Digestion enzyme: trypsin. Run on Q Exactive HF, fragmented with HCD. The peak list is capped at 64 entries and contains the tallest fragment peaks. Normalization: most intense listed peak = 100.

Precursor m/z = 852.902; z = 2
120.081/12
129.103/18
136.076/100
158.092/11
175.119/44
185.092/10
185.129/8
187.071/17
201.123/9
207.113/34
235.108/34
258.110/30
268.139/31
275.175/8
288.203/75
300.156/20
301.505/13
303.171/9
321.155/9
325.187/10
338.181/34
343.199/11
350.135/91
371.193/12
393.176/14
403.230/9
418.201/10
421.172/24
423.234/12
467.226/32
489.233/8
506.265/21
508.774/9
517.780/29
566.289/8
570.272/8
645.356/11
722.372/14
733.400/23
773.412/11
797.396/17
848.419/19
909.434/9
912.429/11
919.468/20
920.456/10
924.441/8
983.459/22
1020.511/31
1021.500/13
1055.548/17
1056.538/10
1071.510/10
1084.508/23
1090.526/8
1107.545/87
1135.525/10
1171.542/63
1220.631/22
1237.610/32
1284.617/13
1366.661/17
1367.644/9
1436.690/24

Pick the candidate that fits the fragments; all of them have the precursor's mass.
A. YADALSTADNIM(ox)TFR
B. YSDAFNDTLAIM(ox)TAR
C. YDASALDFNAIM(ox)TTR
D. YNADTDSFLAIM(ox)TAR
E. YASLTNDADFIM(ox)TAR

A (YADALSTADNIM(ox)TFR).

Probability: 99%
Annotated peaks:
136.076  imm Y
350.135  b(3)
1107.545  y(10)-CH4SO
1171.542  y(10)
175.119  y(1)
207.113  a(2)
235.108  b(2)
1020.511  y(9)-CH4SO
258.110  internal-ADA
421.172  b(4)
1084.508  y(9)
733.400  y(6)-CH4SO
983.459  y(8)
1220.631  y(11)-CH4SO
919.468  y(8)-CH4SO
300.156  internal-DAL
797.396  y(6)
393.176  a(4)
1284.617  y(11)
423.234  y(3)
371.193  internal-ADAL
120.081  imm F
912.429  y(7)
158.092  y(1)-NH3
1135.525  b(11)
570.272  y(4)